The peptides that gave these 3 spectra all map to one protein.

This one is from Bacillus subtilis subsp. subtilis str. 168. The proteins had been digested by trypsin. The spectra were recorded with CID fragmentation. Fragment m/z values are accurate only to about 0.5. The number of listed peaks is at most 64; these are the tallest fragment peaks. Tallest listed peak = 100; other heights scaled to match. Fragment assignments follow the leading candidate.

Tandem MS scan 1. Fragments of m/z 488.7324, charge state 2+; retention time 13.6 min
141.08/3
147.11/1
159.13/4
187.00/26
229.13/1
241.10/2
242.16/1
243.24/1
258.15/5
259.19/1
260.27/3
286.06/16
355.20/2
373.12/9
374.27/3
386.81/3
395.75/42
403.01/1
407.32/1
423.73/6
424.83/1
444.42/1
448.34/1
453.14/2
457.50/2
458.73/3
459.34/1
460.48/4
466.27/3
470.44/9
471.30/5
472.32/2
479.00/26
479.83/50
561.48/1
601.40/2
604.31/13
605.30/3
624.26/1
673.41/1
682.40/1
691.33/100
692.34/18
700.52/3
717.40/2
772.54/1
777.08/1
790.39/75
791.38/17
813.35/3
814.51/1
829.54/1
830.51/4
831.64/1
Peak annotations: 260.27: y2 +LK, 374.27: y3 +N, 604.31: y5 +DD, 691.33: y6 +S, 790.39: y7 +V, 395.75: y7++, 187.00: b2 +GE, 286.06: b3 +V, 373.12: b4 +S, 830.51: b8, 386.81: y7-H2O++, 813.35: b8-NH3, 159.13: a2, 258.15: a3, 479.83: prec-H2O++, 605.30: y5 13C, 692.34: y6 13C, 791.38: y7 13C, 814.51: b8-NH3 13C, 831.64: b8 13C
Proposed sequence: GEVSDDNLK
Chance of being right: 0.99

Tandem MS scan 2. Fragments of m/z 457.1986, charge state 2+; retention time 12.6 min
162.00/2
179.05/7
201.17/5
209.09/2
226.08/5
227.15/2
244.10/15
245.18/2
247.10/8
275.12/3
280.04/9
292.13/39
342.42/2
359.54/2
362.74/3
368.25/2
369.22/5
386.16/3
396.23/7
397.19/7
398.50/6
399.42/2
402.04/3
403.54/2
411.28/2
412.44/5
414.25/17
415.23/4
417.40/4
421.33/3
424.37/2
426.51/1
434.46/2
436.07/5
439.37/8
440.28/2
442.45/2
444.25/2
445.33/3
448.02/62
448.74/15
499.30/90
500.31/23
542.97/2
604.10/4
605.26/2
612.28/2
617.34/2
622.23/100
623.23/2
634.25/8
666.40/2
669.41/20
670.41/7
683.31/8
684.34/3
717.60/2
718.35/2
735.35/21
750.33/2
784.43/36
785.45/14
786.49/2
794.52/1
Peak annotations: 179.05: y1 +C[Carbamidomethyl], 280.04: y2 +T, 622.23: y5 +PNM, 750.33: y6 +K, 292.13: b2 +YK, 634.25: b5 +PNM, 735.35: b6 +T, 275.12: b2-NH3, 617.34: b5-NH3, 448.02: prec-H2O++, 623.23: y5 13C
Proposed sequence: YKPNMTC[Carbamidomethyl]
Chance of being right: 0.98

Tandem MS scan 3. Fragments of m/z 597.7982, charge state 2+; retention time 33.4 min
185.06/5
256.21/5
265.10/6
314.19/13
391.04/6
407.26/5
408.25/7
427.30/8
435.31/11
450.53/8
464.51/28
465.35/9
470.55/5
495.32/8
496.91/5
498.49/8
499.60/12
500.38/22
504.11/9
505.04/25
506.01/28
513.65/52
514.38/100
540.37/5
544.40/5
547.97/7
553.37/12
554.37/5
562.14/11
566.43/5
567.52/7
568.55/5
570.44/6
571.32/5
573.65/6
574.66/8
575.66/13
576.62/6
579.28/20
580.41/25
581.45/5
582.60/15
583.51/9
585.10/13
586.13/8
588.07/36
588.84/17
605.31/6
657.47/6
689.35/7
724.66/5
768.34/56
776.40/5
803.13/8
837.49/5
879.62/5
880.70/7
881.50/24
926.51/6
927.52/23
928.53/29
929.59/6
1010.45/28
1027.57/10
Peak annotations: 391.04: y3 +DEK, 605.31: y5 +VD, 768.34: y6 +Y, 881.50: y7 +I, 1010.45: y8 +E, 506.01: y8++, 185.06: b2 +AL, 314.19: b3 +E, 427.30: b4 +I, 689.35: b6 +YV, 553.37: y9-H2O++, 776.40: a7
Proposed sequence: ALEIYVDDEK
Chance of being right: 0.99

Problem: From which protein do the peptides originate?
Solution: Transition state regulatory protein AbrB (abrB, P08874).

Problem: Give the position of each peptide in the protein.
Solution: ALEIYVDDEK (35-44), YKPNMTC (50-56), GEVSDDNLK (60-68).

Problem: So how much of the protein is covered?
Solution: The coverage comes to 26 of 96 residues, or 27%.